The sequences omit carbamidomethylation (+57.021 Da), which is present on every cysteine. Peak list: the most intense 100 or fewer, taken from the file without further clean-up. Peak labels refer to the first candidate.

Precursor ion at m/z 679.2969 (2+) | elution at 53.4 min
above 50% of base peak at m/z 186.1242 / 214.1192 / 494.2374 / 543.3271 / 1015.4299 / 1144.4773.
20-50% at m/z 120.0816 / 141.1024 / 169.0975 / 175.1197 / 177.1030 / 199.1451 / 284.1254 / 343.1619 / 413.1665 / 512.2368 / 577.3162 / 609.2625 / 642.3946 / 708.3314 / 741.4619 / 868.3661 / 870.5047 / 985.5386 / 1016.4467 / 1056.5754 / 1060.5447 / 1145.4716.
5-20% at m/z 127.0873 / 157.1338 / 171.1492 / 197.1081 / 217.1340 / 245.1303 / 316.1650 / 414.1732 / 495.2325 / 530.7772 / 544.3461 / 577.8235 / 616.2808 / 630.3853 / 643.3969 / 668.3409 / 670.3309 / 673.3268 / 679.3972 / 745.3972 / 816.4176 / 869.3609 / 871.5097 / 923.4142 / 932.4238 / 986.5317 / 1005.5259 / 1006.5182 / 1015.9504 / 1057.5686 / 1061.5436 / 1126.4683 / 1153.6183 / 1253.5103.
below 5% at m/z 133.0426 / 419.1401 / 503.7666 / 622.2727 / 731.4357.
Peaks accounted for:
- 120.0816: imm F
- 133.0426: imm C(cam)
- 175.1197: y1
- 186.1242: a2
- 214.1192: b2
- 343.1619: b3
- 494.2374: y4
- 609.2625: y5
- 622.2727: y10++
- 708.3314: y6
- 868.3661: y7
- 1015.4299: y8
- 1126.4683: y9-H2O
- 1144.4773: y9
- 1145.4716: y9 isotope
Peptide call: NVEFCVDGFDR
Probability: 99%
Calculated mass: 1356.5769 Da | Intensity explained: 41% | Cleavages seen: 8 of 10 | Protein match: Cytoplasmic protein (BruAb1_0723, Q57E36) | Position in protein: 134-144 | Neutral mass: 1356.579 Da
Probable co-eluting peptide: GFPADEVVPLASR/2 at m/z 679.36, with y5 543.3271, y6 642.3946, y7 741.4619, y8 870.5047, y9 985.5386, y10 1056.5754, y11 1153.6183

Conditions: The origin of the sample is Brucella abortus. Brucella abortus was exposed for 3 h to seven single stresses (serum, nutrient starvation, acid/heat/salt/osmotic, peroxide/nitric oxide, oxygen deficiency, iron limitation, polymyxin B) and a combined multi-stress, then compared with a control grown in tryptic soy broth. Label-free proteomics quantified the proteome changes, with two biological and two technical replicates per condition. Sample details: strain: 104-M; material: cells. The digest was prepared with trypsin. Mass spectrometer used: Q Exactive.